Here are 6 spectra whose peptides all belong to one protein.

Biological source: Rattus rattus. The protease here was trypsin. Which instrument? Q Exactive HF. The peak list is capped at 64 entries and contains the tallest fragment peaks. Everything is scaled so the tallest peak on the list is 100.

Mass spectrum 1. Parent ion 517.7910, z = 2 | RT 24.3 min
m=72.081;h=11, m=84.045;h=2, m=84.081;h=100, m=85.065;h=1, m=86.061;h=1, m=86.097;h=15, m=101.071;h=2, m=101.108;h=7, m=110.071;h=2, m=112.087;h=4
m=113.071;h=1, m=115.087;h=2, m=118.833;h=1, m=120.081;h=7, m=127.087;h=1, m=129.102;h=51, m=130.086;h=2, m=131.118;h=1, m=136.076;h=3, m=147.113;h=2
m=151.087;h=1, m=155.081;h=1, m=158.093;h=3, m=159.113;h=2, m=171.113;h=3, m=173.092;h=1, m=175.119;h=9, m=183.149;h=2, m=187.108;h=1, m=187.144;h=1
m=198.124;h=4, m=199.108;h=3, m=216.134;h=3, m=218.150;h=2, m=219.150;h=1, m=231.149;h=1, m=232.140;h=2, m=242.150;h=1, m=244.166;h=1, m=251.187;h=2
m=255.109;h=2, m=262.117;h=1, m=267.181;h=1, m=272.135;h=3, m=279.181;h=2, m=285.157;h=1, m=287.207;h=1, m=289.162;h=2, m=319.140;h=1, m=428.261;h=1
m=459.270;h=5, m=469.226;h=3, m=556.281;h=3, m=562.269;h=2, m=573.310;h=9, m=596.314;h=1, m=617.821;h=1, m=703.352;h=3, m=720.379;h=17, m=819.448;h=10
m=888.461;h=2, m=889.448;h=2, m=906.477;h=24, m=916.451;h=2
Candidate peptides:
  KSVFNGLNR 99%
Assigned peaks:
72.081	immonium V
84.081	immonium K-NH3
86.097	immonium L/I
101.108	a1+
112.087	immonium R-NH3
120.081	immonium F
158.093	y1-NH3+
175.119	y1+
198.124	b2-H2O+
199.108	b2-NH3+
216.134	b2+
272.135	y2-NH3+
285.157	internal-NGL
287.207	a3+
289.162	y2+
319.140	internal-FNG
459.270	y4+
556.281	y5-NH3+
573.310	y5+
703.352	y6-NH3+
720.379	y6+
819.448	y7+
888.461	y8-H2O+
889.448	y8-NH3+
906.477	y8+

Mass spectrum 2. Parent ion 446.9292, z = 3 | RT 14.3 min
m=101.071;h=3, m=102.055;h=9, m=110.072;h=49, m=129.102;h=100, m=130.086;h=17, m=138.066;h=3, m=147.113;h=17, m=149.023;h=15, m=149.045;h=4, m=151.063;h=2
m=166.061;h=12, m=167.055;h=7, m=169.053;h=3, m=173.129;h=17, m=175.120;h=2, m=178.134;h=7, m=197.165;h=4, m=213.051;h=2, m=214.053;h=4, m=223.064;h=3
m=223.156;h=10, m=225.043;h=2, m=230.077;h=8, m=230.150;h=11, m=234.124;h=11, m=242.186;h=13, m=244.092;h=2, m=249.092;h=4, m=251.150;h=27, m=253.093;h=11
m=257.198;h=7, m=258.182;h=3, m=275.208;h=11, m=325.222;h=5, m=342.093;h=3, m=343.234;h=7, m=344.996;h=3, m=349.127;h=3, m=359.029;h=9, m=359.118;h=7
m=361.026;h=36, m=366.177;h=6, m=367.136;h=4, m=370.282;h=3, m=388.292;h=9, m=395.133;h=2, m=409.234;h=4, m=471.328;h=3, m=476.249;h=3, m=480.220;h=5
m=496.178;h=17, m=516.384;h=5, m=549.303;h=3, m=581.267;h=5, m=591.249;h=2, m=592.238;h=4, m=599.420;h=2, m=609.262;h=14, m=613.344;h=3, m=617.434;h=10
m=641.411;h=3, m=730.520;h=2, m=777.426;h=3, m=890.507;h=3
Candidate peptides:
  LHDNEITKLKK 99%
Assigned peaks:
102.055	immonium E
110.072	immonium H
129.102	y1-H2O+
130.086	y1-NH3+
147.113	y1+
223.156	a2+
251.150	b2+
257.198	y2-H2O+
258.182	y2-NH3+
275.208	y2+
325.222	internal-ITK-H2O
343.234	internal-ITK
359.118	internal-DNE
366.177	b3+
367.136	internal-HDN
370.282	y3-H2O+
388.292	y3+
409.234	y10+++
471.328	internal-TKLK
476.249	b8++
480.220	b4+
496.178	internal-HDNE
516.384	y4+
581.267	a5+
591.249	b5-H2O+
592.238	b5-NH3+
599.420	y5-H2O+
609.262	b5+
613.344	y10++
617.434	y5+
730.520	y6+

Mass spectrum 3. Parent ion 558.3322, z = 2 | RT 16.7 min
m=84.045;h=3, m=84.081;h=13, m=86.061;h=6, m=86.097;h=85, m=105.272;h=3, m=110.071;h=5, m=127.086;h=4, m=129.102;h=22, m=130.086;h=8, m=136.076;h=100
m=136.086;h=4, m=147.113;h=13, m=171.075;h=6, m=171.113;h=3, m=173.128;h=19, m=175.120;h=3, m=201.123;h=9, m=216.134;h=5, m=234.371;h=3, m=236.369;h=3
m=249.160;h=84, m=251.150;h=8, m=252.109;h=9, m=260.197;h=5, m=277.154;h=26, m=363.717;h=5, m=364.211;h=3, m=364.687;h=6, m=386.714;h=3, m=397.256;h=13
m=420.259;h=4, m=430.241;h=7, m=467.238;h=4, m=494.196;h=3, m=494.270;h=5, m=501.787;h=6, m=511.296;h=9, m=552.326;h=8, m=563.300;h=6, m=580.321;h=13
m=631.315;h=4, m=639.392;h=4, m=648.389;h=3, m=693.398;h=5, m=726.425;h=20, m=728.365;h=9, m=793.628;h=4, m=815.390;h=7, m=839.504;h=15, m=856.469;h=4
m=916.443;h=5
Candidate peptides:
  LYLSKNHLK 99%
Assigned peaks:
84.081	immonium K-NH3
86.097	immonium L/I
110.071	immonium H
129.102	y1-H2O+
130.086	y1-NH3+
136.076	immonium Y
147.113	y1+
216.134	internal-SK
249.160	a2+
251.150	internal-HL
252.109	internal-NH
260.197	y2+
277.154	b2+
363.717	y6++
397.256	y3+
420.259	y7++
467.238	internal-SKNH
494.270	y4-NH3+
501.787	y8++
511.296	y4+
639.392	y5+
726.425	y6+
839.504	y7+
856.469	b7+
Probably co-isolated: SLTSPSNPGTR, charge 2, m/z 558.79; its peaks: y1+ 175.120, b2+ 201.123, y4+ 430.241, y6+ 631.315, y7+ 728.365, y9+ 916.443

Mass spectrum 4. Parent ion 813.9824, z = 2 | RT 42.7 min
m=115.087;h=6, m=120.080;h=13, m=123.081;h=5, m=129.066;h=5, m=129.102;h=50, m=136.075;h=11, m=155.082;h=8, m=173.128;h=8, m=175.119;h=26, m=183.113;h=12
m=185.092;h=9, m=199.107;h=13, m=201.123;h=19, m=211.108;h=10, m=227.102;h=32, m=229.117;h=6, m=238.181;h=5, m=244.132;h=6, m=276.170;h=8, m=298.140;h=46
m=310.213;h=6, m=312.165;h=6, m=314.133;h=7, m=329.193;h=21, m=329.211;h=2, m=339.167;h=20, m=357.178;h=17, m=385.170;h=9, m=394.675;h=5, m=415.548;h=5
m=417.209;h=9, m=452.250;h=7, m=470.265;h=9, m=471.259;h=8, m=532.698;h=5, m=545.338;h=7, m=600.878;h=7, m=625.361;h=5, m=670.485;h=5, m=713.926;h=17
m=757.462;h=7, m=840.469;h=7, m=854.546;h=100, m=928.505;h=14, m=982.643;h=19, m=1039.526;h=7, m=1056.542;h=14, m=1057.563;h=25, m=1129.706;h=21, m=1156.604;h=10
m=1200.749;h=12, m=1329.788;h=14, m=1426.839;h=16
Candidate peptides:
  ISPEAFKPLVKLER 99%
Assigned peaks:
120.080	immonium F
173.128	a2+
175.119	y1+
183.113	b2-H2O+
201.123	b2+
298.140	internal-PEA
310.213	internal-PLV
314.133	internal-SPE
385.170	internal-SPEA
545.338	y4+
600.878	y10++
713.926	y12++
854.546	y7+
982.643	y8+
1129.706	y9+
1200.749	y10+
1329.788	y11+
1426.839	y12+

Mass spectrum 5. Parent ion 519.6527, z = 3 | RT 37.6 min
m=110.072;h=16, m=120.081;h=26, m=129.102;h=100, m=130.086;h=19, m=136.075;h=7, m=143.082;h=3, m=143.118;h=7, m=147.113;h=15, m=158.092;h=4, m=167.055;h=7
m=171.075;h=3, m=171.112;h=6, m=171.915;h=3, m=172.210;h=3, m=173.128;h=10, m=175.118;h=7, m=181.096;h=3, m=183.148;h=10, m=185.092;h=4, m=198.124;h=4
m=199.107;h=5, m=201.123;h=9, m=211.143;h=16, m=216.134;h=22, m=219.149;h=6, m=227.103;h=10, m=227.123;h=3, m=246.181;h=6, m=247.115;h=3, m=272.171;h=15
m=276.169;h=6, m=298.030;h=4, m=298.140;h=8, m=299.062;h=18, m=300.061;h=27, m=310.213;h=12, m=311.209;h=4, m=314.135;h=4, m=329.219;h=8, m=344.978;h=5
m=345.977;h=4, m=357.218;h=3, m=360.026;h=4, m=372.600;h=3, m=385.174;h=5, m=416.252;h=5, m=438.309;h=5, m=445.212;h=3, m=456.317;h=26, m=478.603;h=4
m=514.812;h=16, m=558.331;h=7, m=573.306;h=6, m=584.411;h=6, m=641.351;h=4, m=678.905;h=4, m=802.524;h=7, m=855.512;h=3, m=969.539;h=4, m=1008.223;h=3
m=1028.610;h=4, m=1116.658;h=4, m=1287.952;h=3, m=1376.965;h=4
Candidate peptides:
  ISKISPEAFKPLVK 99%
Assigned peaks:
120.081	immonium F
129.102	y1-H2O+
130.086	y1-NH3+
147.113	y1+
173.128	a2+
201.123	b2+
246.181	y2+
298.140	internal-PEA
310.213	internal-PLV
311.209	b3-H2O+
314.135	internal-SPE
329.219	b3+
385.174	internal-SPEA
416.252	internal-SKIS
438.309	y4-H2O+
456.317	y4+
514.812	y9++
558.331	y10++
573.306	internal-PEAFK
584.411	y5+
678.905	y12++
802.524	y7+
1028.610	y9+

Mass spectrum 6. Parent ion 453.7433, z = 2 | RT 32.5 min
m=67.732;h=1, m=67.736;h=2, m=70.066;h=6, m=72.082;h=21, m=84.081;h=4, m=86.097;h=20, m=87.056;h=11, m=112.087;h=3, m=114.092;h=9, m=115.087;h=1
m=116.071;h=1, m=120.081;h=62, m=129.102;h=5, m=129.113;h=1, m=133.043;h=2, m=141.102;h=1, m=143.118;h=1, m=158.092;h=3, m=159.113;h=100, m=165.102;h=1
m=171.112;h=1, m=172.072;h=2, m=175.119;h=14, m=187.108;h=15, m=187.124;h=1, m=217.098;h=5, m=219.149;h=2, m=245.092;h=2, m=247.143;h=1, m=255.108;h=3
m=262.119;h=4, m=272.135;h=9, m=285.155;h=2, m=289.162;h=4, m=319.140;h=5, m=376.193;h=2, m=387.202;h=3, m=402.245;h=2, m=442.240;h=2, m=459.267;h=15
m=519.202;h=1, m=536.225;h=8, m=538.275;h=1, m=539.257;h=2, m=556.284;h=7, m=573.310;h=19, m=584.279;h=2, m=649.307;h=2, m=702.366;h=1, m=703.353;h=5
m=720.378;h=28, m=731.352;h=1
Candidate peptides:
  SVFNGLNR 99%
Assigned peaks:
72.082	immonium V
86.097	immonium L/I
87.056	immonium N
112.087	immonium R-NH3
120.081	immonium F
129.113	immonium R
143.118	internal-GL-CO
158.092	y1-NH3+
159.113	a2+
171.112	internal-GL
172.072	internal-NG
175.119	y1+
187.108	b2+
219.149	internal-VF-CO
247.143	internal-VF
262.119	internal-FN
272.135	y2-NH3+
285.155	internal-NGL
289.162	y2+
319.140	internal-FNG
402.245	y3+
442.240	y4-NH3+
459.267	y4+
556.284	y5-NH3+
573.310	y5+
703.353	y6-NH3+
720.378	y6+

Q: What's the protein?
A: Decorin (Dcn, Q01129, Rattus norvegicus).

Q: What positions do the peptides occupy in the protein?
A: ISKISPEAFKPLVK (112-125), ISPEAFKPLVKLER (115-128), LYLSKNHLK (129-137), LHDNEITKLKK (152-162), KSVFNGLNR (162-170), SVFNGLNR (163-170).

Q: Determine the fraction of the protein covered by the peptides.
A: 45 of 354 residues covered (13%).